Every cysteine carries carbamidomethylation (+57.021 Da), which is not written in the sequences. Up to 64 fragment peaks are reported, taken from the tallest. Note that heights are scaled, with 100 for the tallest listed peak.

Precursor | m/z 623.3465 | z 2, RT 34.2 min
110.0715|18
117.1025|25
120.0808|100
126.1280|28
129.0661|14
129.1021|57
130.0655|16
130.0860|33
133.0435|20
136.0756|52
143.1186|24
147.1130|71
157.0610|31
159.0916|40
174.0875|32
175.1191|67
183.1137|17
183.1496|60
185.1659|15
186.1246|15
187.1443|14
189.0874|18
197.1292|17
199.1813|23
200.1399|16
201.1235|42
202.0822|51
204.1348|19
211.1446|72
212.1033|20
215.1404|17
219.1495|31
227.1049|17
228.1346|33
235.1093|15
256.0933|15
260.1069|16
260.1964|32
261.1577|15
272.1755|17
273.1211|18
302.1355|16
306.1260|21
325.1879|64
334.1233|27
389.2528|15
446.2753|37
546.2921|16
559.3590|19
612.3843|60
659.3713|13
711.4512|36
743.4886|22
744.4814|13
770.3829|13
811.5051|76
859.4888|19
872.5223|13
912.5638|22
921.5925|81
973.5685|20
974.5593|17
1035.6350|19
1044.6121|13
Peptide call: NSATEALLWLK
Probability: 99%
Mods: none; Theoretical neutral mass: 1244.6765 Da; Precursor error: +1.6 ppm; Precursor neutral mass: 1244.678 Da; Residues whose order the peaks leave open: N1-S2, A6-L7
Identified fragments: y1-H2O (129.1021); y1-NH3 (130.0860); y1 (147.1130); W immonium (159.0916); a2 (174.0875); b2 (202.0822); b3-NH3 (256.0933); y2 (260.1964); b3 (273.1211); internal-ATE (302.1355); y3 (446.2753); y4 (559.3590); y6 (743.4886); y7 (872.5223); y8 (973.5685); y9 (1044.6121)

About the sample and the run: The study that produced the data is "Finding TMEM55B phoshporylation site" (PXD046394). Origin (species): Homo sapiens. Sample details: strain: U2OS; material: cells; genotype: TMEM55B wild type-GFP expression (adenovirus); treatment: sodium arsenite; dose: 300 µM; time: 2 h; extract: GFP pull-down, gel band, chymotrypsin digest. MS2 spectra: HCD, acquired on Orbitrap Fusion Lumos.